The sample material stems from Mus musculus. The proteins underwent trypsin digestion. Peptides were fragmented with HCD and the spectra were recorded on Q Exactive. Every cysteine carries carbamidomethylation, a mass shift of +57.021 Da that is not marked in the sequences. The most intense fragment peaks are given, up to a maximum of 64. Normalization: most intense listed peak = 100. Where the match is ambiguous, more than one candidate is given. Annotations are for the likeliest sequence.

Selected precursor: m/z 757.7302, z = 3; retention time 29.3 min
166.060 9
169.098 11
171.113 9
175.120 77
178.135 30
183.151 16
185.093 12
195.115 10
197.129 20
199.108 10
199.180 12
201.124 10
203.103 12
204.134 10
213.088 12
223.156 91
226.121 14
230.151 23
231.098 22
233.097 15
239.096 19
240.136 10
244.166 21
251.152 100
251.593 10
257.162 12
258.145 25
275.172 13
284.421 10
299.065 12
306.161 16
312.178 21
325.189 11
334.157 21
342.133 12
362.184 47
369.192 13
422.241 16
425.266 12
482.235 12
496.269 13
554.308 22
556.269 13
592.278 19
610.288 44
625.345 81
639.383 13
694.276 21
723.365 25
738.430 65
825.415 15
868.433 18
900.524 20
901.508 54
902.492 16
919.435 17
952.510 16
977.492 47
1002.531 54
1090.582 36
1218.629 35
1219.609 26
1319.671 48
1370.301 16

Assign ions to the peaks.
175.120 y1, 203.103 internal ET-CO, 213.088 internal ET-H2O, 223.156 a2, 230.151 internal TK, 231.098 internal ET, 251.152 b2, 312.178 y2, 362.184 b6++, 425.266 y3, 554.308 y4, 592.278 b5-H2O, 610.288 b5, 625.345 y5, 723.365 b6, 738.430 y6, 901.508 y7, 952.510 b8, 1002.531 y8, 1218.629 y10, 1319.671 y11

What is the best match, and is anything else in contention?
HLETELTKTESTYLAEIHR
Est. probability: 0.99

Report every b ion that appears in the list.
b2, b5, b6 and b8.